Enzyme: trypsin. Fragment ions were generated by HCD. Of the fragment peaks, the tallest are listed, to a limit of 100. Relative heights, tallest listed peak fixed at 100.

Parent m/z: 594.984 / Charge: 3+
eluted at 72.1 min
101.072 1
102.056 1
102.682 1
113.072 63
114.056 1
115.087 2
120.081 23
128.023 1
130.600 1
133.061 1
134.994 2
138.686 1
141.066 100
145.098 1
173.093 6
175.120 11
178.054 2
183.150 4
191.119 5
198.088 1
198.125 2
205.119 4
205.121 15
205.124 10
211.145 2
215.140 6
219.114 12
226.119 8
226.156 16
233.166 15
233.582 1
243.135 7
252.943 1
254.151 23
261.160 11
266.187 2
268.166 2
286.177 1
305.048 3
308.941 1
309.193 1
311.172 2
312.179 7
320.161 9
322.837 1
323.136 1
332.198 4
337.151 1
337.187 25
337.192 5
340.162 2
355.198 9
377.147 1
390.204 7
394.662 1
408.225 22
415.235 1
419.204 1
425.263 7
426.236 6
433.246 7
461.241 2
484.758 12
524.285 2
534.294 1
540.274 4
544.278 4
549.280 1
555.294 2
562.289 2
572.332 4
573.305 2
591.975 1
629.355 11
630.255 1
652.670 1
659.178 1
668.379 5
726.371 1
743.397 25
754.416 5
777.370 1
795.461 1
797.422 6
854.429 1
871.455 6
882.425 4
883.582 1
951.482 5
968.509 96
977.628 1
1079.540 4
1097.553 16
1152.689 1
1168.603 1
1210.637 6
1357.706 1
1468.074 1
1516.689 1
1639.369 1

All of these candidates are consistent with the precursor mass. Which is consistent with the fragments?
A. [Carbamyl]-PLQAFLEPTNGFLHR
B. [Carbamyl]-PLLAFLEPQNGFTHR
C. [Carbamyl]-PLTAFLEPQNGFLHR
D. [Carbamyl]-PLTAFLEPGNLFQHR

Answer: C ([Carbamyl]-PLTAFLEPQNGFLHR). Counting the matched b and y ions gives 8 for A, 4 for B, 18 for C and 14 for D.

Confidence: 99%
Assignments: 101.072 is imm(Q) | 102.056 is imm(E) | 113.072 is a1 | 120.081 is imm(F) | 141.066 is b1 | 145.098 is TA-CO internal | 173.093 is TA internal | 175.120 is y1 | 191.119 is AF-CO internal | 198.125 is PQ-CO internal | 215.140 is LT internal | 219.114 is AF internal | 226.119 is PQ internal | 226.156 is a2 | 233.166 is FL-CO internal | 243.135 is LE internal | 254.151 is b2 | 261.160 is FL internal | 268.166 is LTA-H2O internal | 286.177 is LTA internal | 312.179 is y2 | 320.161 is TAF internal | 332.198 is AFL internal | 337.187 is b3-H2O | 340.162 is PQN internal | 355.198 is b3 | 390.204 is FLE internal | 408.225 is b4-H2O | 425.263 is y3 | 426.236 is b4 | 433.246 is LTAF internal | 461.241 is AFLE internal | 484.758 is y8^2+ | 540.274 is y9-H2O^2+ | 549.280 is y9^2+ | 555.294 is b5-H2O | 572.332 is y4 | 573.305 is b5 | 629.355 is y5 | 668.379 is b6-H2O | 726.371 is y6-NH3 | 743.397 is y6 | 797.422 is b7-H2O | 854.429 is y7-NH3 | 871.455 is y7 | 951.482 is y8-NH3 | 968.509 is y8 | 1079.540 is y9-H2O | 1097.553 is y9 | 1210.637 is y10 | 1357.706 is y11